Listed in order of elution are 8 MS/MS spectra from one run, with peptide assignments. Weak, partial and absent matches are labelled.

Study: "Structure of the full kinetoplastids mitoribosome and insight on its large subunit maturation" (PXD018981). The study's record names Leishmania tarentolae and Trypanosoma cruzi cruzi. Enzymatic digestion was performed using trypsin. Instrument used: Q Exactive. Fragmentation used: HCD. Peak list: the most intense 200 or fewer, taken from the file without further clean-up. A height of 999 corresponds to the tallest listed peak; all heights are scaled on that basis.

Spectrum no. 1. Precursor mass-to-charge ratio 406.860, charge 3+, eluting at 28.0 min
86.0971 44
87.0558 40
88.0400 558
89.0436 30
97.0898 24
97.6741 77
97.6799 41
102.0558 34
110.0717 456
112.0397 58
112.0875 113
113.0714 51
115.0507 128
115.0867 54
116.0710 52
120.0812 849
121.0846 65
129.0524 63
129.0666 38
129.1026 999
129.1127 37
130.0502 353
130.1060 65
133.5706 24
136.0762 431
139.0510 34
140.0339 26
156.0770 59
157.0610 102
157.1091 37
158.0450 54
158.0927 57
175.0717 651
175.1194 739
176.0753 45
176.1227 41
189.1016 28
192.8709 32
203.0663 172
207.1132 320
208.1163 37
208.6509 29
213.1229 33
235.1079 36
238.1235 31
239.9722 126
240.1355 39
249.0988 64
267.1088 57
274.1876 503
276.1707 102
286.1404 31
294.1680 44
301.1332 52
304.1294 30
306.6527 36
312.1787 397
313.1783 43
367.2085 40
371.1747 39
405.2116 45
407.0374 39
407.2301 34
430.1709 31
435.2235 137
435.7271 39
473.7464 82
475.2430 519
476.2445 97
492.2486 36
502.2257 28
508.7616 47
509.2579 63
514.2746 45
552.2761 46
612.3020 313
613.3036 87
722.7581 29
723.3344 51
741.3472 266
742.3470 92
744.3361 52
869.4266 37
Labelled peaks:
y1: 175.12
y2: 312.18
y3: 475.24
y3²⁺: 238.12
y4: 612.30
y4²⁺: 306.65
y5: 741.35
y5²⁺: 371.17
y6: 869.43
y6²⁺: 435.22
y7²⁺: 508.76
y8²⁺: 552.28
b2: 203.07
b6: 744.34
y1-H2O: 157.11
y1-NH3: 158.09
y2-H2O: 294.17
y5-H2O: 723.33
a1: 88.04
a2: 175.07
internal SF-CO: 207.11
internal SF: 235.11
internal EH-H2O: 249.10
internal EH: 267.11
internal FK: 276.17
internal FKE: 405.21
internal EHY: 430.17
internal SFKE: 492.25
imm. E: 102.06
imm. H: 110.07
imm. R-NH3: 112.09
imm. F: 120.08
imm. R: 129.11
imm. Y: 136.08
a1 isotope: 89.04
imm. F isotope: 121.08
a2 isotope: 176.08
y1 isotope: 176.12
internal SF-CO isotope: 208.12
y6²⁺ isotope: 435.73
y3 isotope: 476.24
y4 isotope: 613.30
y5 isotope: 742.35
ID: DSFKEHYHR
Confidence: almost certain, 99%
Mods: none
Backbone bonds with an ion: 8 of 8
Termini: one end was not made by the enzyme

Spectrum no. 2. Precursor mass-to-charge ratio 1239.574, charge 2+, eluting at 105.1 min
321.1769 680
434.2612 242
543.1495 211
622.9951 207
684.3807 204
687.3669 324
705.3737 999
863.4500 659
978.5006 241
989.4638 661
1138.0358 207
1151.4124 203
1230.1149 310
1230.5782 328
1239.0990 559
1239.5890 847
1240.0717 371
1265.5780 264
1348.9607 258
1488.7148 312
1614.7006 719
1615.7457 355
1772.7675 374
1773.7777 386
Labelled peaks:
y3: 321.18
y4: 434.26
y7: 705.37
y9: 863.45
y14: 1488.71
b9: 989.46
b11: 1265.58
b14: 1614.70
b16: 1772.77
y7-H2O: 687.37
parent-NH3²⁺: 1230.58
b16 isotope: 1773.78
ID: YGPSREIADFEYADGTPSSISSK with an M+1 precursor
Confidence: highly likely, 90%
Mods: none
Backbone bonds with an ion: 6 of 22

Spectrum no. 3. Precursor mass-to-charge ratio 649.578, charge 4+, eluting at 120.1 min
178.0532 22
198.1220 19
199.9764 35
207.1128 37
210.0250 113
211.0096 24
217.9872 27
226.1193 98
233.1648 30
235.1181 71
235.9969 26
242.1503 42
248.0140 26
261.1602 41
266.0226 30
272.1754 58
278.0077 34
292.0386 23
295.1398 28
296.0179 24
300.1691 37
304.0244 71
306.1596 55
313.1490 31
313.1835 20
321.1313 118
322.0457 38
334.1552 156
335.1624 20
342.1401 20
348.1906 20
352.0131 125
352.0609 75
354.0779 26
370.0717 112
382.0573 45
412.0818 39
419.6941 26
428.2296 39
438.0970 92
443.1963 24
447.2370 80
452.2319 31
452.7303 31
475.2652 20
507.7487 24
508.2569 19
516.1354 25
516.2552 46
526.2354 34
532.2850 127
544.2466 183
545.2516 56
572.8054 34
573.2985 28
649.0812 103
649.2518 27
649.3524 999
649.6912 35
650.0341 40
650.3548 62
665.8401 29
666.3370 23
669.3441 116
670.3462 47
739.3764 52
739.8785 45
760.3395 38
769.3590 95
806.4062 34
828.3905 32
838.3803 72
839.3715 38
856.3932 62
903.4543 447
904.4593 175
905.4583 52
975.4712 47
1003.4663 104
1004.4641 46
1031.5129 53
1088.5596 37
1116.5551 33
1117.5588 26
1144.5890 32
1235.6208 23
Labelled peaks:
y5: 475.27
y6: 532.29
y7: 669.34
y8: 806.41
y9: 903.45
y9²⁺: 452.23
y10: 1031.51
y10²⁺: 516.26
y11: 1144.59
y11²⁺: 572.81
y12²⁺: 665.84
y13²⁺: 739.38
b4: 443.20
b5: 544.25
b7: 769.36
b8: 856.39
b9: 1003.47
b10: 1116.56
y3-NH3: 300.17
y10-NH3²⁺: 507.75
b5-H2O: 526.24
b8-H2O: 838.38
b8-NH3: 839.37
b8-H2O²⁺: 419.69
a9: 975.47
parent⁴⁺: 649.08
internal PQ-CO: 198.12
internal PQ: 226.12
internal FL-CO: 233.16
internal PH: 235.12
internal LQ: 242.15
internal FL: 261.16
internal NTP-H2O: 295.14
internal FW-CO: 306.16
internal NTP: 313.15
internal FW: 334.16
internal SFL: 348.19
internal WLQ: 428.23
internal LFW: 447.24
y9²⁺ isotope: 452.73
b5 isotope: 545.25
y12²⁺ isotope: 666.34
y7 isotope: 670.35
y13²⁺ isotope: 739.88
y9 isotope: 904.46
y9 2nd isotope: 905.46
b9 isotope: 1004.46
b10 isotope: 1117.56
ID: GRDNTPQSFLFWLQPHHGSAAAR with an M+2 precursor
Confidence: almost certain, 99%
Mods: none
Backbone bonds with an ion: 14 of 22

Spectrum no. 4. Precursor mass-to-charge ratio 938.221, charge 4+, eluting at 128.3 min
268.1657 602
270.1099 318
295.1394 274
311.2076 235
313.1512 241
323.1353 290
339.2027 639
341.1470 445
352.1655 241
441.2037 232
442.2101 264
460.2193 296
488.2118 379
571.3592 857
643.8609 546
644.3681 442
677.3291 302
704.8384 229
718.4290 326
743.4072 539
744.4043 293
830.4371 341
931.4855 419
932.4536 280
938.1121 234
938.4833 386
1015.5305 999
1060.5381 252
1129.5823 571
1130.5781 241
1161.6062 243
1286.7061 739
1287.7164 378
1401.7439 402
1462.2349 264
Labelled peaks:
y5: 571.36
y6: 718.43
y11: 1286.71
y11²⁺: 643.86
y12: 1401.74
y20²⁺: 1161.61
b5: 488.21
a5: 460.22
internal APV: 268.17
internal DGP: 270.11
internal APVA: 339.20
internal DGPA: 341.15
y11²⁺ isotope: 644.37
y11 isotope: 1287.72
ID: FDGPAPVAAPQNM(ox)NSTKTNEFIDPIDDKFPVSIR with an M+2 precursor
Confidence: about even, 55%
Next best: something else - about even, 45%

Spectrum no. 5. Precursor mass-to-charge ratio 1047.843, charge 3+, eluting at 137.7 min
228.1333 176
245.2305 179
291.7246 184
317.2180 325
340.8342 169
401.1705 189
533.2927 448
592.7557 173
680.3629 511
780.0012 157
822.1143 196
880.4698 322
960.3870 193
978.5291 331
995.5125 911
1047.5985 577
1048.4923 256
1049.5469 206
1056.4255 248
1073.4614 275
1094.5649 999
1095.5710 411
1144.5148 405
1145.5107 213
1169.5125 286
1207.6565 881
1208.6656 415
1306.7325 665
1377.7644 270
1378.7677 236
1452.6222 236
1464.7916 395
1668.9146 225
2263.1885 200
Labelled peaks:
y3: 317.22
y5: 533.29
y6: 680.36
y8: 880.47
y9: 995.51
y10: 1094.56
y11: 1207.66
y12: 1306.73
y13: 1377.76
y14: 1464.79
b2: 228.13
b8: 960.39
b9: 1073.46
b10: 1144.51
b9-NH3: 1056.43
y10 isotope: 1095.57
b10 isotope: 1145.51
y11 isotope: 1208.67
y13 isotope: 1378.77
ID: QVC(cam)NQTNDLAGDGTTTSAVLVDSIFSEGLK with an M+1 precursor
Confidence: highly likely, 90%
Mods: carbamidomethylation on C3
Backbone bonds with an ion: 14 of 29

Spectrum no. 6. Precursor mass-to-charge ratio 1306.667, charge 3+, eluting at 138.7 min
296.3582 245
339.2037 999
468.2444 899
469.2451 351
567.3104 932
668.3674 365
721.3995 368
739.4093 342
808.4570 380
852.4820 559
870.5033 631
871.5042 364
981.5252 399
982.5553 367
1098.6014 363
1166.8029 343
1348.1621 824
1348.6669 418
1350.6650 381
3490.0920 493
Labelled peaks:
y7: 870.50
y9: 1098.60
y11: 1350.67
b3: 339.20
b7: 808.46
internal PLQE: 468.24
internal PLQEV: 567.31
internal PLQE isotope: 469.25
y7 isotope: 871.50
ID: LQPLQEVTAIEPSPGMMEIGTMVLHDDIPNVAWKR with an M+2 precursor
Confidence: about even, 60%
Next best: something else - about even, 40%

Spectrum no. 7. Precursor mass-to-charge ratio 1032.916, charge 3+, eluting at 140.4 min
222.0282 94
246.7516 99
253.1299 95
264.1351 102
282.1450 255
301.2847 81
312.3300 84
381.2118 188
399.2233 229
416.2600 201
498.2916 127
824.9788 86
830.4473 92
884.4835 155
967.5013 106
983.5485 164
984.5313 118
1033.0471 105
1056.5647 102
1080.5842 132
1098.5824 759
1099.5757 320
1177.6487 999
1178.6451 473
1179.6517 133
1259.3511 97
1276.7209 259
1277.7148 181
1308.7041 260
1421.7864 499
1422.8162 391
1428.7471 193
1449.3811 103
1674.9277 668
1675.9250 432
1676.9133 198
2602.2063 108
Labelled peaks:
y3: 416.26
y6: 830.45
y7: 967.50
y8: 1080.58
y9: 1177.65
y10: 1276.72
y14: 1674.93
b8: 884.48
b9: 983.55
b10: 1098.58
b12: 1308.70
b13: 1421.79
internal DALV: 399.22
internal PTTVV: 498.29
y9 isotope: 1178.65
y9 2nd isotope: 1179.65
y10 isotope: 1277.71
y14 isotope: 1675.93
ID: SIRVEDALVDPLLPTTVVPLHWLDQLR with an M+1 precursor
Confidence: highly likely, 90%
Mods: none
Backbone bonds with an ion: 11 of 26

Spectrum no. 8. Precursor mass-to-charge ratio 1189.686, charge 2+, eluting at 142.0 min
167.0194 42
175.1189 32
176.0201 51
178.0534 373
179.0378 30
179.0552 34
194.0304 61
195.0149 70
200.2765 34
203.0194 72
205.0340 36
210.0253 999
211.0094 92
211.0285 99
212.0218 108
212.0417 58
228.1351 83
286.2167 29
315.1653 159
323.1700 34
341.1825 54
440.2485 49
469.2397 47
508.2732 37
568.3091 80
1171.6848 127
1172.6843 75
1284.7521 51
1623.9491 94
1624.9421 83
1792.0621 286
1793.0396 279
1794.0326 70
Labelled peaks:
y1: 175.12
y11: 1171.68
y12: 1284.75
y15: 1623.95
y17: 1792.06
b3: 315.17
b6-H2O: 568.31
internal VGA: 228.14
internal TAPA: 341.18
internal PAPEL: 508.27
y11 isotope: 1172.68
y15 isotope: 1624.94
ID: SVQVTAPAPELLPVGADLFAILR with an M+1 precursor
Confidence: highly likely, 90%
Mods: none
Backbone bonds with an ion: 6 of 22